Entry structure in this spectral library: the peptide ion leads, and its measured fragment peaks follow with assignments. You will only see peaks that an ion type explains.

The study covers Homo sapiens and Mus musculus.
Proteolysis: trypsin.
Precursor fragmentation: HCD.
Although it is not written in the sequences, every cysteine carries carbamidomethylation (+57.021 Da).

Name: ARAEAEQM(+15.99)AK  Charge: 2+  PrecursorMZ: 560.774
101.072 4 Imm-Q
129.103 23 y1-H2O
130.087 11 y1-NH3
147.113 19 y1
200.139 4 y2-H2O
211.120 7 b2-NH3
218.150 15 y2
301.186 7 y3-CH4SO
314.659 3 b6++
365.186 2 y3
378.685 7 b7++
411.199 1 b4-NH3
428.227 5 b4
429.245 2 y4-CH4SO
452.200 1 b8++
493.252 2 y4
499.265 6 b5
528.776 100 p-CH4SO++
551.769 2 p-H2O++
600.310 2 a6
628.305 21 b6
693.330 2 y6
738.358 1 b7-H2O
756.365 21 b7
822.377 1 y7
829.402 5 y8-CH4SO
839.400 9 b8-CH4SO
893.411 2 y8
903.398 5 b8
910.441 7 b9-CH4SO
946.441 4 a9
974.431 2 b9
Confidence: 99%

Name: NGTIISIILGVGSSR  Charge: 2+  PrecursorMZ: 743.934
172.072 13 b2
175.119 12 y1
245.124 8 a3
255.109 83 b3-H2O
273.119 36 b3
349.184 5 y3
368.193 42 b4-H2O
386.203 14 b4
406.204 19 y4
505.274 9 y5
545.274 6 y6-NH3
562.295 53 y6
568.306 8 b6-H2O
675.379 34 y7
681.398 7 b7-H2O
788.464 49 y8
901.549 28 y9
988.581 100 y10
1101.664 73 y11
1214.749 22 y12
Confidence: 99%

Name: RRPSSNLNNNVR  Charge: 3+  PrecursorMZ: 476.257
112.088 18 Imm-R-NH3
157.109 16 b2++
158.093 18 y1-NH3
175.119 100 y1
349.690 34 b6++
463.251 20 b8++
470.257 22 p-H2O+++
470.587 44 p-NH3+++
502.275 29 y4
520.276 38 b9++
568.782 16 b10-NH3++
577.296 57 b10++
616.317 54 y5
681.341 44 b6-NH3
729.398 15 y6
1114.564 17 y10
Confidence: 99%

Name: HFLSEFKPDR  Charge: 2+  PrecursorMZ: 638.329
110.072 100 Imm-H
112.087 3 Imm-R-NH3
120.081 9 Imm-F
175.119 43 y1
233.165 6 internal-FL-CO
257.140 73 a2
261.161 3 internal-FL
276.171 5 internal-FK
285.135 83 b2
370.172 3 y3-NH3
380.208 33 b3-H2O
387.199 17 y3
398.219 9 b3
439.721 3 y7++
467.241 3 b4-H2O
477.234 2 internal-FLSE
485.252 2 b4
496.264 3 y8++
515.296 6 y4
569.800 6 y9++
596.288 2 b5-H2O
614.291 4 b5
629.323 7 p-H2O++
629.818 14 p-NH3++
662.363 17 y5
761.364 3 b6
791.406 8 y6
861.418 3 y7-NH3
878.438 42 y7
973.510 4 y8-H2O
974.501 5 y8-NH3
991.522 80 y8
1101.538 3 b9
1138.591 41 y9
Confidence: 99%

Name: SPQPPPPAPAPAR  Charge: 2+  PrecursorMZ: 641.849
101.072 56 Imm-Q
141.102 1 internal-PA-CO
157.097 18 a2
167.082 3 b2-H2O
167.118 7 internal-PP-CO
169.098 3 internal-PA
175.119 5 y1
185.092 13 b2
195.113 15 internal-PP
198.124 5 internal-PQ-CO
226.119 16 internal-PQ
266.150 1 internal-PPA
295.140 16 b3-H2O
313.151 14 b3
323.172 1 internal-PQP
340.199 6 y7++
343.211 3 y3
363.204 5 internal-PPPA
388.725 61 y8++
392.190 2 b4-H2O
393.177 1 b4-NH3
410.204 6 b4
437.251 60 y9++
460.258 1 internal-PPPPA
485.778 77 y10++
507.259 3 b5
511.301 14 y5
582.335 3 y6
679.390 22 y7
759.415 3 y8-NH3
776.443 49 y8
856.470 3 y9-NH3
873.496 66 y9
953.524 3 y10-NH3
970.549 100 y10
1081.584 6 y11-NH3
1098.607 8 y11
Confidence: 99%